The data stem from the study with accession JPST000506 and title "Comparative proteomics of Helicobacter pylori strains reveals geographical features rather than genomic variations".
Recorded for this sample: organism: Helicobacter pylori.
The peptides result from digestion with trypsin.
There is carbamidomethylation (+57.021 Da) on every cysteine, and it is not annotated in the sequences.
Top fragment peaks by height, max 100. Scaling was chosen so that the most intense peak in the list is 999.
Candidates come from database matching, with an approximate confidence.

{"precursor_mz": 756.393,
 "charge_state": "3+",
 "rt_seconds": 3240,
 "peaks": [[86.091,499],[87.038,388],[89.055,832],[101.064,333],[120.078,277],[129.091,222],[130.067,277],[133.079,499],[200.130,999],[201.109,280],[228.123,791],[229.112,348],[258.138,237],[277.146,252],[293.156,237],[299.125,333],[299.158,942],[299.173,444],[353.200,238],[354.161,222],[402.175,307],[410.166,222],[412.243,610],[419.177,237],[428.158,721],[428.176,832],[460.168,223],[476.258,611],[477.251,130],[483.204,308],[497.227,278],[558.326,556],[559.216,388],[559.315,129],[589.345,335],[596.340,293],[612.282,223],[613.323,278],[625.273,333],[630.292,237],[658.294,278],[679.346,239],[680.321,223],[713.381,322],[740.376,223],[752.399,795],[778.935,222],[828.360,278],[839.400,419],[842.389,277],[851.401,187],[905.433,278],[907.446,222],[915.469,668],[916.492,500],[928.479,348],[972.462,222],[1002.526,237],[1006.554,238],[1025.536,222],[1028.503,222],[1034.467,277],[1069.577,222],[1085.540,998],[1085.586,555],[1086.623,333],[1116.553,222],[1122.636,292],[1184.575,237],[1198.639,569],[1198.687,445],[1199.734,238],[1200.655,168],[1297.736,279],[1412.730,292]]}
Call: ISDALAINIGTLNEHTILCAK
Confidence: 60%
Not ruled out: other (confidence 40%)
Observed mass: 2266.157 Da
Explained peaks: 101.064 -> y2-NH3²⁺; 353.200 -> y6²⁺; 477.251 -> y8-H2O²⁺; 1025.536 -> b19²⁺; 1069.577 -> b11; 1085.540 -> y9; 1198.639 -> y10